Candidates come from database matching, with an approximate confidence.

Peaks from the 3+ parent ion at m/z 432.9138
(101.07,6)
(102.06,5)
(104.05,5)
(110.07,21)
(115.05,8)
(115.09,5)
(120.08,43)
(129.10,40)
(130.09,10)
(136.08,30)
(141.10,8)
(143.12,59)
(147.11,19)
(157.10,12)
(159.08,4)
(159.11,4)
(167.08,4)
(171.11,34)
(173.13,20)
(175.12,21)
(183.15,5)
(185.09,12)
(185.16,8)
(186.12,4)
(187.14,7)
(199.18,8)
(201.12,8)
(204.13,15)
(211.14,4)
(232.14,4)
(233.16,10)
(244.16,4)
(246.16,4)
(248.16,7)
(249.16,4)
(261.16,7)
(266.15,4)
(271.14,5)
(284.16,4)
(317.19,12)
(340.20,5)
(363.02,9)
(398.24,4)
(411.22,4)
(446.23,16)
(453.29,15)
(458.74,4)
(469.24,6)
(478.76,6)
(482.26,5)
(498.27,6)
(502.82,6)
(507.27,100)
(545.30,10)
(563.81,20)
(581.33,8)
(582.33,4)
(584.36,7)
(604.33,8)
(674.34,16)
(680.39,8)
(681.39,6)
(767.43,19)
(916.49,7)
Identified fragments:
ion	m/z
y1 +R	175.12
y2 +A	246.16
y3 +A	317.19
y4 +E	446.23
y5 +V	545.30
y6 +E	674.34
y7 +K(+114.04)	916.49
y7++	458.74
y8++ +P	507.27
y9++ +L	563.81
b2 +AV	171.11
y8-H2O++	498.27
b8-NH3++	482.26
a2	143.12
internal-PK(+114.04)E	469.24
internal-LPK(+114.04)E	582.33
imm. E	102.06
Peptide matches:
#1 AVLPK(+114.04)EVEAAR (99%)
Modified residues: a diglycine remnant of ubiquitin on K5
Elemental formula: C56H97N17O18
Theoretical neutral mass: 1295.7197 Da
Precursor mass error: -0.1 ppm
Matched intensity: 42%
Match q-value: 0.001
Neutral mass: 1295.720 Da
Order taken from the database: A1-V2

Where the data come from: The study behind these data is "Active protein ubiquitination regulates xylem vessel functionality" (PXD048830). The sample material stems from Arabidopsis thaliana. Urea lysis, filter-aided trypsin digestion, K-ε-GG immunoaffinity enrichment of ubiquitinated peptides, label-free; EASY-nLC 1200 C18 115 min gradient, Q Exactive Plus, data-dependent TOP15. Experimental condition: material: seedling; treatment: dexamethasone (DEX); dose: 10 uM; time: 6 h; medium: Murashige and Skoog medium; extract: ubiquitin remnant (K-ε-GG) peptide immunoprecipitation. Protein digestion was performed with trypsin. Spectra were acquired by HCD fragmentation; the instrument was Q Exactive Plus.